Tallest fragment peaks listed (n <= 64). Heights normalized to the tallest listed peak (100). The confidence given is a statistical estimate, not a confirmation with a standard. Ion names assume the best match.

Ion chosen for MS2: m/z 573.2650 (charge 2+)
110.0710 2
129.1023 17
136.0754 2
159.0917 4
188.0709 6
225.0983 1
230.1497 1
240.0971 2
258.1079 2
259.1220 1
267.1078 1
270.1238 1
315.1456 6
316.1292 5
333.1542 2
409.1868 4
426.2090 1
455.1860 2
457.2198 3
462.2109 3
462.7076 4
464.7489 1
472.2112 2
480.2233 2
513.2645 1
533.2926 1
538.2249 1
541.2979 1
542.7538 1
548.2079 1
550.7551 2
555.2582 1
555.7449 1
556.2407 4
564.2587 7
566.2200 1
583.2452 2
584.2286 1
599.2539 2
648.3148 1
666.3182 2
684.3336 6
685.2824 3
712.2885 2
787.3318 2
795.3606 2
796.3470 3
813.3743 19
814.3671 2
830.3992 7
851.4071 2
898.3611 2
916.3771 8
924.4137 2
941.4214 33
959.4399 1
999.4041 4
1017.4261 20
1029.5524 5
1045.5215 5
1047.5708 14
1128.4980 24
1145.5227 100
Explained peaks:
m/z 333.1542: y2 +QW
m/z 599.2539: y4 +HE
m/z 787.3318: y6 +TS
m/z 916.3771: y7 +E
m/z 1017.4261: y8 +T
m/z 230.1497: b2 +KT
m/z 684.3336: b6
m/z 813.3743: b7 +E
m/z 941.4214: b8 +Q
m/z 315.1456: y2-H2O
m/z 316.1292: y2-NH3
m/z 898.3611: y7-H2O
m/z 999.4041: y8-H2O
m/z 666.3182: b6-H2O
m/z 795.3606: b7-H2O
m/z 796.3470: b7-NH3
m/z 924.4137: b8-NH3
m/z 462.2109: b8-H2O(2+)
m/z 462.7076: b8-NH3(2+)
m/z 564.2587: precursor-H2O(2+)
m/z 1145.5227: precursor
m/z 455.1860: internal-ETSH
m/z 110.0710: immonium H
m/z 159.0917: immonium W
Interpretation: KTETSHEQW, confident
Calculated monoisotopic mass: 1144.5149 Da | Precursor error: +0.5 ppm | Cleavages seen: 7 of 8 | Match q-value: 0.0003 | Protein: Filamin A-interacting protein 1-like (FILIP1L, Q4L180) | Residues: 692-700 | Species: Homo sapiens

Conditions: Sample from Homo sapiens. The peptides were analyzed without enzymatic digestion. MS instrument: Orbitrap Ascend.